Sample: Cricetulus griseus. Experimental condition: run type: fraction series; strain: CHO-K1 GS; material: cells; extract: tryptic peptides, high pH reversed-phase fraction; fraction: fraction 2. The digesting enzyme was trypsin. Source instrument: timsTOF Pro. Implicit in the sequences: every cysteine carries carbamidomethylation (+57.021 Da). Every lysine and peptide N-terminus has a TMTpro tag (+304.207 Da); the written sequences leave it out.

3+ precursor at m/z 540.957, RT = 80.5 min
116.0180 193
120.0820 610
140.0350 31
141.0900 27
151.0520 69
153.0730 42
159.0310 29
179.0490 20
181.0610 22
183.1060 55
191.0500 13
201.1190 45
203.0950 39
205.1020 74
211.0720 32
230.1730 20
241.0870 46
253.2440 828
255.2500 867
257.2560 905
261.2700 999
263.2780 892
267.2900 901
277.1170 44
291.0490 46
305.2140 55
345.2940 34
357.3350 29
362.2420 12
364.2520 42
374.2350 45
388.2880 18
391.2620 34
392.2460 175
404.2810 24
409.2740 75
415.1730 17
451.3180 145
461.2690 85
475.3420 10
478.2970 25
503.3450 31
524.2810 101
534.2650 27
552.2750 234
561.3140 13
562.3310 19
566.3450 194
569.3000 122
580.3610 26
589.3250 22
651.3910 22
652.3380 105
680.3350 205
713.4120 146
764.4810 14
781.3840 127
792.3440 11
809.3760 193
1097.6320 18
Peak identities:
m/z 451.3180: y(1) +K
m/z 566.3450: y(2) +D
m/z 713.4120: y(3) +F
m/z 392.2460: b(1) +S
m/z 552.2750: b(2) +C
m/z 680.3350: b(3) +Q
m/z 809.3760: b(4) +E
m/z 534.2650: b(2)-H2O
m/z 792.3440: b(4)-NH3
m/z 364.2520: a(1)
m/z 524.2810: a(2)
m/z 652.3380: a(3)
m/z 781.3840: a(4)
m/z 120.0820: imm(F)
m/z 305.2140: tag ion
Candidates:
1) SCQEVFDK 0.99
PTMs: only the fixed ones; Chemical formula: C58[13C]14H115N13[15N]4O22S; Explained intensity: 25%; Organism: Cricetulus griseus; Precursor neutral mass: 1619.849 Da; Order not fixed by the main ion series: none